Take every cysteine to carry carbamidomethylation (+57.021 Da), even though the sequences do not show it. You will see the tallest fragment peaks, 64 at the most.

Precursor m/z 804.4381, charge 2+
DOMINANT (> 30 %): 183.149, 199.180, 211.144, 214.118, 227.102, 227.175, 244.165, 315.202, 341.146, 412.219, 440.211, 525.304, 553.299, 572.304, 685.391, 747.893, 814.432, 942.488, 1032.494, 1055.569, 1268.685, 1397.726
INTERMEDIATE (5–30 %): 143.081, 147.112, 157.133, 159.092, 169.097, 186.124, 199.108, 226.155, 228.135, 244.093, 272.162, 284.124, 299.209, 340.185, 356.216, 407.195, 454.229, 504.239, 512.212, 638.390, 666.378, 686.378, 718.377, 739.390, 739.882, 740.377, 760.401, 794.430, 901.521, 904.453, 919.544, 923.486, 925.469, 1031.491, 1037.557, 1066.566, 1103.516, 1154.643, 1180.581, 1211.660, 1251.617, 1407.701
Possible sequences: {"LPEGGVIQEIGAEAPK": "very high"}
Mods: none
Chemical formula: C71H118N18O24
Error: +3.1 ppm
Intensity explained: 71%
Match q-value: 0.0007
Protein: Copper-containing nitrite reductase (B9G79_06270, A0A1Z3N6X4)
Location: 339-354
Protein's organism: Bdellovibrio bacteriovorus
Stretches of unproven order: G11-E13
Assignments:
y1	147.112
internal AP	169.097
a2	183.149
internal PE-CO	199.108
b2	211.144
internal GGV	214.118
y2-H2O	226.155
internal PE	227.102
internal EGG	244.093
y2	244.165
internal PEG	284.124
y3	315.202
b3	340.185
internal PEGG	341.146
internal PEGGV	440.211
b5	454.229
a6	525.304
b6	553.299
y6	572.304
a7	638.390
b7	666.378
y7	685.391
y15-NH3(2+)	739.390
y15(2+)	747.893
b8	794.430
y8	814.432
b9	923.486
y9-NH3	925.469
y9	942.488
y10-H2O	1037.557
y10	1055.569
y11	1154.643
y12	1211.660
y13	1268.685
y14	1397.726

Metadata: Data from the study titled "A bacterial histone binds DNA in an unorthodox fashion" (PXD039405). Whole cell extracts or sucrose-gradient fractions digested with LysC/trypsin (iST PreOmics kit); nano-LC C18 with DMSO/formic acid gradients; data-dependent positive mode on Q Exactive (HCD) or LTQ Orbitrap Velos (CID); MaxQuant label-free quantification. Sample details: organism: Bdellovibrio bacteriovorus; material: cells; extract: whole cell extract; method: Q Exactive, HCD, 120 min gradient. Proteins were cut into peptides with trypsin. The experiment used HCD for fragmentation.